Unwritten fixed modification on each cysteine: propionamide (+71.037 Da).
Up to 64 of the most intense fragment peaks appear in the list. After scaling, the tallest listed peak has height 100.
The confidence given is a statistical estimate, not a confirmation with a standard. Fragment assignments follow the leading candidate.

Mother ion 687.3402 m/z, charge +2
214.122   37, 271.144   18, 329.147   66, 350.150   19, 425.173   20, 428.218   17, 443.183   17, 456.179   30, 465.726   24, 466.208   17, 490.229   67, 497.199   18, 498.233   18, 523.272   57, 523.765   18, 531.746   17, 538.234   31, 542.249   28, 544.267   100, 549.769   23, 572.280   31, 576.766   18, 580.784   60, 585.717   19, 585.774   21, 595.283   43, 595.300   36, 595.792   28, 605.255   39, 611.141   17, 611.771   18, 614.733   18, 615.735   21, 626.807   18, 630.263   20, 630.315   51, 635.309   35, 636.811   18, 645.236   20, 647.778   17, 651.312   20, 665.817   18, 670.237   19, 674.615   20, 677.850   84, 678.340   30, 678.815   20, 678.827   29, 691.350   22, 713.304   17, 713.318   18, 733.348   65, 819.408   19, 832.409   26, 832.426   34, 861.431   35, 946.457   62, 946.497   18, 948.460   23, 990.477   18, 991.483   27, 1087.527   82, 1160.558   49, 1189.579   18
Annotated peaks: {"y4": 490.229, "y5": 605.255, "y6": 733.348, "y7": 832.409, "y8": 946.457, "y9++": 523.272, "y10": 1160.558, "y10++": 580.784, "y11++": 630.315, "b2": 214.122, "b3": 329.147, "b4": 428.218, "b5": 542.249, "precursor-H2O++": 678.340, "precursor-NH3++": 678.827}
Top candidate: NVDVNVKDEEGR - very strong, 99%
Matched intensity: 35% | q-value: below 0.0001 | Species: Homo sapiens | Measured neutral mass: 1372.666 Da | Residues the ladder does not order: E9-R12

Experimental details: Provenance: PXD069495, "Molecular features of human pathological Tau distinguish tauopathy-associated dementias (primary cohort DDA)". Biological source: Homo sapiens. Experimental condition: material: cerebral cortex; clinical group: chronic traumatic encephalopathy; extract: sarkosyl-insoluble fraction. Proteins were proteolysed with trypsin. Analysis was carried out on timsTOF Pro.